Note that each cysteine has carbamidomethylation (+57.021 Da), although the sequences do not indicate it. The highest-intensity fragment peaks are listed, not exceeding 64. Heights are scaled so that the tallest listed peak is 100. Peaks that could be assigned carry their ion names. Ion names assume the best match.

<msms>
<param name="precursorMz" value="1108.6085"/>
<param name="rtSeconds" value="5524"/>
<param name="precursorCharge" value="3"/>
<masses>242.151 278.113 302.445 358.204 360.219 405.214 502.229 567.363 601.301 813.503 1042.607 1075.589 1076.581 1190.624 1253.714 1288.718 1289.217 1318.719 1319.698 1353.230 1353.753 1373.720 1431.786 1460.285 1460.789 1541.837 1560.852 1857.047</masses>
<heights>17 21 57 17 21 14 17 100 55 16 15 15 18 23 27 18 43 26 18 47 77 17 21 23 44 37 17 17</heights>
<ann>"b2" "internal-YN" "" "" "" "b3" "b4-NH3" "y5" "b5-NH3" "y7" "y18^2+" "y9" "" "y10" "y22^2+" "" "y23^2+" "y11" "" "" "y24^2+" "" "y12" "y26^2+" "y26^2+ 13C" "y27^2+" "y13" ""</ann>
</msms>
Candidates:
- QLYNVEATSYALLALLQ(+0.98)LKDFDFVPPVVR: very likely
Mods: deamidation on Q17
Elemental formula: C157H243N35O44
Monoisotopic mass: 3322.7853 Da
Precursor error: +5.5 ppm
Share of listed intensity explained: 73%
Cleavages seen: 13 of 28
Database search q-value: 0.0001

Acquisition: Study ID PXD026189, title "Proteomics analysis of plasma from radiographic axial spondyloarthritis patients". Species: Homo sapiens. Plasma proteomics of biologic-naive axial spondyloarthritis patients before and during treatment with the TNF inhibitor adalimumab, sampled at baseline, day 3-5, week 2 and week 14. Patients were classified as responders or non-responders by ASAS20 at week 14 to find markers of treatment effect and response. Enzyme used for proteolysis: trypsin. Instrument used: Q Exactive HF.